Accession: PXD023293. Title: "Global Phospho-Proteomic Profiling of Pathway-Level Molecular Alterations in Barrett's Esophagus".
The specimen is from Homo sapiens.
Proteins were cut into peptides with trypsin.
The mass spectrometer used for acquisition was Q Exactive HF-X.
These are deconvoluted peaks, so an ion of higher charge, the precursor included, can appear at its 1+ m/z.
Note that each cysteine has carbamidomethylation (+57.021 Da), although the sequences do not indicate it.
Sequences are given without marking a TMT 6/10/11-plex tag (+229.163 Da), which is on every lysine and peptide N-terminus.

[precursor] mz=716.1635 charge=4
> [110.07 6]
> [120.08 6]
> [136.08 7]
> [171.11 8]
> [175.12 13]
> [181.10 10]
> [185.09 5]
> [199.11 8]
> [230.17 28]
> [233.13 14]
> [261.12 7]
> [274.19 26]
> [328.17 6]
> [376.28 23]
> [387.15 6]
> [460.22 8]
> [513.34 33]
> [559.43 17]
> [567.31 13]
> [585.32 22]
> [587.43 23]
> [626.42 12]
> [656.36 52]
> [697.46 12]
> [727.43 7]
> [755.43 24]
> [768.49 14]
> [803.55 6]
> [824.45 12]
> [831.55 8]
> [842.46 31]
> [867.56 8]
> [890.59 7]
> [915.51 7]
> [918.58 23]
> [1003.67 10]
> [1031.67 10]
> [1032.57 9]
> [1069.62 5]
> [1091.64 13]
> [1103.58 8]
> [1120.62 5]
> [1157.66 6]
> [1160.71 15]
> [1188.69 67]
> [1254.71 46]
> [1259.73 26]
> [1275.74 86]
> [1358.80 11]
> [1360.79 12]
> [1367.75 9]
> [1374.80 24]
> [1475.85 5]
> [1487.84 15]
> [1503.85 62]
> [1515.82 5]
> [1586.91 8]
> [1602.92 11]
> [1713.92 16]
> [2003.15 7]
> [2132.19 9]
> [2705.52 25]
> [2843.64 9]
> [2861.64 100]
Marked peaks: {"immonium F": 120.08, "immonium Y": 136.08, "int. VA": 171.11, "y1": 175.12, "tag ion": 230.17, "y2": 274.19, "a1": 559.43, "b1": 587.43, "a3": 803.55, "b3": 831.55, "a4": 890.59, "int. PPKAYE": 915.51, "b4": 918.58, "a5": 1003.67, "b5": 1031.67, "y7": 1091.64, "b6": 1160.71, "y8": 1188.69, "y9": 1259.73, "b7": 1275.74, "y10": 1358.80, "b8": 1374.80, "a9": 1475.85, "y11": 1487.84, "b9": 1503.85, "y12": 1586.91, "b10": 1602.92, "p": 2861.64}
Interpretation: KPFSIEDVEVAPPKAYEVR (very strong)
Molecular formula: C124[13C]12H216N27[15N]3O36
Calculated monoisotopic mass: 2860.6307 Da
Precursor mass error: -2.0 ppm
Measured neutral mass: 2860.625 Da